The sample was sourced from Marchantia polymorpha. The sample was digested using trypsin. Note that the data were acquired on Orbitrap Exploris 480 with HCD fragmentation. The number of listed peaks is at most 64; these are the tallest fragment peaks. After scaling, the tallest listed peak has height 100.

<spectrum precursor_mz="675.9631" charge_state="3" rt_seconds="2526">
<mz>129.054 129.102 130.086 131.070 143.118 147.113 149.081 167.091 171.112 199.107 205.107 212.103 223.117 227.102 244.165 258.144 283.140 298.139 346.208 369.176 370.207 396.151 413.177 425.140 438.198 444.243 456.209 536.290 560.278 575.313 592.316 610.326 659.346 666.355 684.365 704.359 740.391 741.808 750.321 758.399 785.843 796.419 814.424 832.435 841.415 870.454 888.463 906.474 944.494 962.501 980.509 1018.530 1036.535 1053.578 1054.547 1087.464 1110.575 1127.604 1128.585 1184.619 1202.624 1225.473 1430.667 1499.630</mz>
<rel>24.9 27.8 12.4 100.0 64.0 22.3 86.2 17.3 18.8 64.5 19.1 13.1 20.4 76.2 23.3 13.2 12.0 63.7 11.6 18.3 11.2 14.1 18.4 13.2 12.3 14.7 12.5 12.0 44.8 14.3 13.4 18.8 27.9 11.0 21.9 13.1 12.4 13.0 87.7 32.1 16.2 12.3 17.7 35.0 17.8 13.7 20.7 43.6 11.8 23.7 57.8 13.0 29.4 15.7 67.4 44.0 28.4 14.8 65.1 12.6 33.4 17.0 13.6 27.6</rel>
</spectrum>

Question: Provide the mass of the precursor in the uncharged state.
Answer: Neutral mass = 3 × (m/z − 1.00728) = 2024.867 Da.

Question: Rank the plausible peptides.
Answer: PEAASAPGSGNPC[Methylthio]HEASAAQK 99%

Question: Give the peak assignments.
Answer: 129.102 = y1-H2O, 130.086 = y1-NH3, 147.113 = y1, 199.107 = a2, 227.102 = b2, 258.144 = y2-NH3, 298.139 = b3, 346.208 = y3, 369.176 = b4, 413.177 = internal PGSGN, 438.198 = b5-H2O, 456.209 = b5, 575.313 = y6, 704.359 = y7, 741.808 = y15-NH3²⁺, 750.321 = y15²⁺, 785.843 = y16²⁺, 841.415 = y8, 1087.464 = y10, 1499.630 = y15